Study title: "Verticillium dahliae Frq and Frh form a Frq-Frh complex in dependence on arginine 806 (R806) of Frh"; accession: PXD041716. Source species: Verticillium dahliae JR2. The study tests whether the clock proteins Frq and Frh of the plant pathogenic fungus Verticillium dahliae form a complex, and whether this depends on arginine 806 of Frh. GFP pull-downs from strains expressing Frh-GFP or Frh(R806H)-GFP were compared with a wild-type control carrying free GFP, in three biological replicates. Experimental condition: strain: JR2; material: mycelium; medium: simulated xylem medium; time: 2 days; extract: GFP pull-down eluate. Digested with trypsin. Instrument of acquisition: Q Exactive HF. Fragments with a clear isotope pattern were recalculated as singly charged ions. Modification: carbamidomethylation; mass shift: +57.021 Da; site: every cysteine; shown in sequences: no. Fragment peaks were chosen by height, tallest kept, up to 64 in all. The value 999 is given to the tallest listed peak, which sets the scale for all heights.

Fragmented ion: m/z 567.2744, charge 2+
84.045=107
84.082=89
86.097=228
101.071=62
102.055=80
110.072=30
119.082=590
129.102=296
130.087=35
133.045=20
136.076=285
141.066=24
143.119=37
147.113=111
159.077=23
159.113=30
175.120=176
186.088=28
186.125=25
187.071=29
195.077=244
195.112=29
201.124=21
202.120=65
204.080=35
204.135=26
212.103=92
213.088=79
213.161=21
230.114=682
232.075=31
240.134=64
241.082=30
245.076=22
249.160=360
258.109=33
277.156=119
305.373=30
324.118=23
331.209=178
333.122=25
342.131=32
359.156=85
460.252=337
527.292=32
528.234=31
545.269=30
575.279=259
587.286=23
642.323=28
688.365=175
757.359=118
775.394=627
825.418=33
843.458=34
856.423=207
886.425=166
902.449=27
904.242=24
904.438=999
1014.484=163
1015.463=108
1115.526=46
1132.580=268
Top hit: TQESLDEGVR
Estimated confidence: 0.99
Mods: none
Elemental formula: C45H76N14O20
Calculated monoisotopic mass: 1132.5360 Da
Explained intensity: 58%
Bond coverage: 7 of 9
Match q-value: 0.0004
Source protein: Succinate dehydrogenase [ubiquinone] flavoprotein subunit, mitochondrial (BJF96_g2083, A0A2J8F223)
Position in protein: 529-538
Stretches of unproven order: T1-Q2, G8-V9
Assignments:
84.045=107 (Imm-E-H2O)
84.082=89 (?)
86.097=228 (Imm-L/I)
101.071=62 (Imm-Q)
102.055=80 (Imm-E)
110.072=30 (?)
119.082=590 (?)
129.102=296 (?)
130.087=35 (?)
133.045=20 (?)
136.076=285 (?)
141.066=24 (?)
143.119=37 (?)
147.113=111 (?)
159.077=23 (internal EG-CO)
159.113=30 (?)
175.120=176 (y1)
186.088=28 (?)
186.125=25 (?)
187.071=29 (internal EG)
195.077=244 (?)
195.112=29 (?)
201.124=21 (internal SL)
202.120=65 (a2)
204.080=35 (?)
204.135=26 (?)
212.103=92 (b2-H2O)
213.088=79 (b2-NH3)
213.161=21 (?)
230.114=682 (b2)
232.075=31 (?)
240.134=64 (?)
241.082=30 (?)
245.076=22 (internal DE)
249.160=360 (?)
258.109=33 (internal QE)
277.156=119 (?)
305.373=30 (?)
324.118=23 (?)
331.209=178 (y3)
333.122=25 (?)
342.131=32 (b3-NH3)
359.156=85 (b3)
460.252=337 (y4)
527.292=32 (?)
528.234=31 (?)
545.269=30 (?)
575.279=259 (y5)
587.286=23 (?)
642.323=28 (?)
688.365=175 (y6)
757.359=118 (?)
775.394=627 (y7)
825.418=33 (?)
843.458=34 (?)
856.423=207 (?)
886.425=166 (y8-H2O)
902.449=27 (?)
904.242=24 (?)
904.438=999 (y8)
1014.484=163 (y9-H2O)
1015.463=108 (y9-NH3)
1115.526=46 (?)
1132.580=268 (?)